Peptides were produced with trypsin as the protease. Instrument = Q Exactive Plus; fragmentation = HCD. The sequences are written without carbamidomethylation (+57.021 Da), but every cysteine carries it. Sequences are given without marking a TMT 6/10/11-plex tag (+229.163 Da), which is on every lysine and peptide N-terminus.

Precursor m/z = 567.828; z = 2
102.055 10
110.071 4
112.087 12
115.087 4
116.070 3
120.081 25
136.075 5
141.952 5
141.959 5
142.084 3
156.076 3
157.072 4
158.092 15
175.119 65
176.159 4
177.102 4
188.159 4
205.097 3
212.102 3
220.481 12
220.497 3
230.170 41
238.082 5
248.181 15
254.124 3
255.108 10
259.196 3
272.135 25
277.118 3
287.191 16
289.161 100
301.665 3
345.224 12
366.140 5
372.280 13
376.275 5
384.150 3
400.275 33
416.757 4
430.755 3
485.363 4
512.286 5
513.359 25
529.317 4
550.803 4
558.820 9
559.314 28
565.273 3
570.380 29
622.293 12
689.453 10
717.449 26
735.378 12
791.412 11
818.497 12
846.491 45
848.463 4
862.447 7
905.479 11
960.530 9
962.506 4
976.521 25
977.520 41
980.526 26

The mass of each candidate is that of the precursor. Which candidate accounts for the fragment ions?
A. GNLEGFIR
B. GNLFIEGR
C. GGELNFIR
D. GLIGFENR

D, namely GLIGFENR. How many b and y ions match? 4 for A, 4 for B, 4 for C and 13 for D.

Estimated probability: 99%
Identified fragments:
* 102.055 = imm E
* 112.087 = imm R-NH3
* 120.081 = imm F
* 158.092 = y1-NH3
* 175.119 = y1
* 177.102 = GF-CO internal
* 205.097 = GF internal
* 230.170 = tag ion
* 259.196 = a1
* 272.135 = y2-NH3
* 277.118 = FE internal
* 287.191 = b1
* 289.161 = y2
* 372.280 = a2
* 400.275 = b2
* 485.363 = a3
* 513.359 = b3
* 558.820 = p-H2O²⁺
* 559.314 = p-NH3²⁺
* 565.273 = y4
* 570.380 = b4
* 622.293 = y5
* 689.453 = a5
* 717.449 = b5
* 735.378 = y6
* 818.497 = a6
* 846.491 = b6
* 848.463 = y7
* 960.530 = b7
Apparently also in the isolation window: GLEFDAVR/2 at m/z 568.32, with y3 345.224, b3 529.317, b5 791.412, b6 862.447